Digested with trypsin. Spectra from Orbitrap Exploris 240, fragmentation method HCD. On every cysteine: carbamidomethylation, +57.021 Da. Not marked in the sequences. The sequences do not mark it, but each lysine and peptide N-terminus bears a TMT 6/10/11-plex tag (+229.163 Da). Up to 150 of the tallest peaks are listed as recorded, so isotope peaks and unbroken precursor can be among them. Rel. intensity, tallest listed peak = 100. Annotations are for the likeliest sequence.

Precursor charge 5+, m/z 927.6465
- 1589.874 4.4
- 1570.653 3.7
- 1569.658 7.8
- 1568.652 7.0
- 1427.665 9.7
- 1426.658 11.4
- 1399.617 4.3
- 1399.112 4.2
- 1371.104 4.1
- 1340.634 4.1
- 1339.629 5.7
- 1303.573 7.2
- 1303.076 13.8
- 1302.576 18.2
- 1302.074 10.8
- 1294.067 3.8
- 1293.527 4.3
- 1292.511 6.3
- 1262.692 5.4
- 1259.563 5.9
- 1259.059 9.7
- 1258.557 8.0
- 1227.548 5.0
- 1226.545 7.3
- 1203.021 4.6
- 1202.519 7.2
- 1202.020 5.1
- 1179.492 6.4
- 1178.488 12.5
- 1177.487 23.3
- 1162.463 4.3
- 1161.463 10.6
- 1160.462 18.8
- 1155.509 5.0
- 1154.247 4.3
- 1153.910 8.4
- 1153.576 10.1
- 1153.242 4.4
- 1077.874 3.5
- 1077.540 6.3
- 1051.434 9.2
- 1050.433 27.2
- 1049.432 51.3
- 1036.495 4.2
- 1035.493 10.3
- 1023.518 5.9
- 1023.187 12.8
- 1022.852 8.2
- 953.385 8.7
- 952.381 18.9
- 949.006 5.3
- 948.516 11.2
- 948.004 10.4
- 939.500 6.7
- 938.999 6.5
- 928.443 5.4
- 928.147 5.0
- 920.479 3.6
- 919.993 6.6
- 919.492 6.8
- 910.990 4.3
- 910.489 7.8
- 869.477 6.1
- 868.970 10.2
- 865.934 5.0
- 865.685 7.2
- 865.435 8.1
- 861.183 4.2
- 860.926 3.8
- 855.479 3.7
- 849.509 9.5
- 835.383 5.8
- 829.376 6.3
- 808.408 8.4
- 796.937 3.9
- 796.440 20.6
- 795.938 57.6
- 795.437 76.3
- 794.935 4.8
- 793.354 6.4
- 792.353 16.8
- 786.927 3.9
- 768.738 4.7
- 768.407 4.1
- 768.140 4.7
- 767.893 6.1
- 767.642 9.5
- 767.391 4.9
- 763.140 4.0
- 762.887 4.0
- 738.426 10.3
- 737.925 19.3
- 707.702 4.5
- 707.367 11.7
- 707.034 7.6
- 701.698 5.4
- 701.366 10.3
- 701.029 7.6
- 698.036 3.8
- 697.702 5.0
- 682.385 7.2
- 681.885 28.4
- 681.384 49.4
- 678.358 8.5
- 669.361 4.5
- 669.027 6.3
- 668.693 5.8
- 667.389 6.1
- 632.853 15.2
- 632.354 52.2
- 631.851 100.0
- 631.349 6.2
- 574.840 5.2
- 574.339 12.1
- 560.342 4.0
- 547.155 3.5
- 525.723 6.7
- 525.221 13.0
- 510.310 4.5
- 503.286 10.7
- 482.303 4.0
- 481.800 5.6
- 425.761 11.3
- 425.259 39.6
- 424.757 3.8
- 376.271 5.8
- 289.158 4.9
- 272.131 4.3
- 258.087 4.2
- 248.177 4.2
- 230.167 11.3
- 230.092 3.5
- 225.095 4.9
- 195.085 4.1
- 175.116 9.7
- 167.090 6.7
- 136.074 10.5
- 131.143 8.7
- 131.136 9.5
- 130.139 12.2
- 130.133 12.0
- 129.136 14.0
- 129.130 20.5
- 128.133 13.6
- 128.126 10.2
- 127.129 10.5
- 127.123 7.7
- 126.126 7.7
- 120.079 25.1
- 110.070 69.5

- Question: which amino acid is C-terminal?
  R, arginine.

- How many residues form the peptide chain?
  Residues: 35.

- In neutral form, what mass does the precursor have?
  That works out to 4633.196 Da: (m/z − 1.00728) × 5.

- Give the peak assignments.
  110.070 H immonium | 120.079 F immonium | 126.126 reporter | 127.123 reporter | 127.129 reporter | 128.126 reporter | 128.133 reporter | 129.130 reporter | 129.136 reporter | 130.133 reporter | 130.139 reporter | 131.136 reporter | 131.143 reporter | 136.074 Y immonium | 167.090 internal GH-CO | 175.116 y1 | 195.085 internal GH | 225.095 internal HS | 230.092 internal PC-CO | 230.167 intact tag | 258.087 internal PC | 272.131 y2-NH3 | 289.158 y2 | 425.259 b3++ | 425.761 b3++ isotope | 481.800 b4++ | 482.303 b4++ isotope | 503.286 y4 | 510.310 b5++ | 525.221 y8++ | 525.723 y8++ isotope | 547.155 internal PCCE | 574.339 b6++ | 574.840 b6++ isotope | 631.851 b7++ | 632.354 b7++ isotope | 632.853 b7++ 2nd isotope | 681.384 b8++ | 681.885 b8++ isotope | 682.385 b8++ 2nd isotope | 707.034 b15+++ | 707.367 b15+++ isotope | 707.702 b15+++ 2nd isotope | 737.925 b9++ | 738.426 b9++ isotope | 768.407 b17+++ | 768.738 b17+++ isotope | 786.927 b10-NH3++ | 792.353 y6 | 793.354 y6 isotope | 795.437 b10++ | 795.938 b10++ isotope | 796.440 b10++ 2nd isotope | 796.937 b10++ 3rd isotope | 849.509 b3 | 868.970 b11++ | 869.477 b11++ isotope | 910.489 b12-H2O++ | 910.990 b12-H2O++ isotope | 919.492 b12++ | 919.993 b12++ isotope | 938.999 b13-H2O++ | 939.500 b13-H2O++ isotope | 948.004 b13++ | 952.381 y7 | 953.385 y7 isotope | 1022.852 b23+++ | 1023.187 b23+++ isotope | 1023.518 b23+++ 2nd isotope | 1049.432 y8 | 1050.433 y8 isotope | 1051.434 y8 2nd isotope | 1153.242 b26+++ | 1153.576 b26+++ isotope | 1153.910 b26+++ 2nd isotope | 1154.247 b26+++ 3rd isotope | 1160.462 y9-NH3 | 1161.463 y9-NH3 isotope | 1162.463 y9-NH3 2nd isotope | 1177.487 y9 | 1178.488 y9 isotope | 1179.492 y9 2nd isotope | 1202.020 y19++ | 1202.519 y19++ isotope | 1203.021 y19++ 2nd isotope | 1258.557 y20++ | 1259.059 y20++ isotope | 1259.563 y20++ 2nd isotope | 1262.692 b7 | 1292.511 y10 | 1302.074 y21++ | 1302.576 y21++ isotope | 1303.076 y21++ 2nd isotope | 1303.573 y21++ 3rd isotope | 1399.112 y23++ | 1399.617 y23++ isotope | 1568.652 y12 | 1569.658 y12 isotope | 1570.653 y12 2nd isotope | 1589.874 b10

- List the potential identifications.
    KFDLGQDVIDFTGHSLALYRTDDYLDQPCCETINR, almost certain

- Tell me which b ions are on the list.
  b3, b4, b5, b6, b7, b8, b9, b10, b11, b12, b13, b15, b17, b23 and b26.

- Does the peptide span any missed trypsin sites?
  2 missed, following K1 and R20.

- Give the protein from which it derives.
  Rab GDP dissociation inhibitor beta (Gdi2, Q61598), residues 174 to 208.

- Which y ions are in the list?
  y1, y2, y4, y6, y7, y8, y9, y10, y12, y19, y20, y21 and y23.